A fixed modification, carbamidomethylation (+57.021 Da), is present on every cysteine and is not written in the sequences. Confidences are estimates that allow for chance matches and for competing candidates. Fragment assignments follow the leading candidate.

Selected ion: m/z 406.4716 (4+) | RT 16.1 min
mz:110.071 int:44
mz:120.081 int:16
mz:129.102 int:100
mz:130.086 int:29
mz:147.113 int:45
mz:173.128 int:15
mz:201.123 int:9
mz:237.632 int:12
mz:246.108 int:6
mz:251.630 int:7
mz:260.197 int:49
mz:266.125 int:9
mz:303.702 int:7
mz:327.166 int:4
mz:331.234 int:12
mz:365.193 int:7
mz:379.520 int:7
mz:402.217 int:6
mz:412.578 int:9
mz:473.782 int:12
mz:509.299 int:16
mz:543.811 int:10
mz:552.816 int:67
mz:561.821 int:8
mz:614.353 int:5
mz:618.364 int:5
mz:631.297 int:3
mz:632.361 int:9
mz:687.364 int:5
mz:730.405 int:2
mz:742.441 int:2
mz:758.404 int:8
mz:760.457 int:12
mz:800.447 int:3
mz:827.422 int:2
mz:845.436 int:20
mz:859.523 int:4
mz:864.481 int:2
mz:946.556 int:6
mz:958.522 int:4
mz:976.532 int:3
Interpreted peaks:
147.113  y_1
260.197  y_2
331.234  y_3
303.702  y_5++
864.481  y_7
266.125  b_2
365.193  b_3
251.630  b_4++
631.297  b_5
129.102  y_1-H2O
130.086  y_1-NH3
402.217  precursor-NH3++++
110.071  immonium H
120.081  immonium F
Possible sequences: {"HQVHEKEEFKALK": "confident"}
PTMs: none
Molecular formula: C73H115N21O21
Monoisotopic mass: 1621.8576 Da
Mass error: -0.2 ppm
Intensity explained: 56%
Protein's organism: Homo sapiens
Order taken from the database: H1-Q2, F9-K10

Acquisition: Organism: Homo sapiens. Proteolysis: trypsin. Fragmentation technique: HCD.